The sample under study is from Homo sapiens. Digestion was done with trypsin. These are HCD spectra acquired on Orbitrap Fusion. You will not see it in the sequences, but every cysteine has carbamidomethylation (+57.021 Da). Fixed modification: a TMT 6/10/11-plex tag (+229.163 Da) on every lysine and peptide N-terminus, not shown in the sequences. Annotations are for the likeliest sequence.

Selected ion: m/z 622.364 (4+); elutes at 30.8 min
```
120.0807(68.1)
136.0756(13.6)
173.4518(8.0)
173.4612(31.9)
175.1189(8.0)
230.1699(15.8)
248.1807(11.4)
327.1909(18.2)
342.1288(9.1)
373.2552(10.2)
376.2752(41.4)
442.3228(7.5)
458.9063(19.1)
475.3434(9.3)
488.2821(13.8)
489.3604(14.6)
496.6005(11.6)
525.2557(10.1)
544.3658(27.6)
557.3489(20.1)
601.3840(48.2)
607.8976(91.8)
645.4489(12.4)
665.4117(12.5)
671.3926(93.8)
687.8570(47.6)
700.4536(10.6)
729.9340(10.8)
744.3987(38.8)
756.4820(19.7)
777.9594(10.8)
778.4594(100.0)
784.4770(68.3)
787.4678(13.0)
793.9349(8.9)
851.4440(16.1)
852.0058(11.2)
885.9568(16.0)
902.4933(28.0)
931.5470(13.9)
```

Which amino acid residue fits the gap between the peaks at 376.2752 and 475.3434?
The difference is 99.0682, which corresponds to valine (V), residue mass 99.0684.

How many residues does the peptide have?
Its length is 16 residues.

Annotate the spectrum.
y1 +K (376.2752), y2 +V (475.3434), y4 +GL (645.4489), y7^2+ +PKD (607.8976), y8^2+ +D (665.4117), y9^2+ +E (729.9340), y10^2+ +P (778.4594), b2 +LV (442.3228), b3 +D (557.3489), b4 +N (671.3926), b5 +I (784.4770), b6 +F (931.5470), a5 (756.4820), internal PED (342.1288), immonium F (120.0807), intact tag (230.1699)

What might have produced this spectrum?
1. LVDNIFPEDPKDGLVK, probability 99%

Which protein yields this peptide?
Protein EFR3 homolog A (EFR3A, Q14156), residues 19 to 34.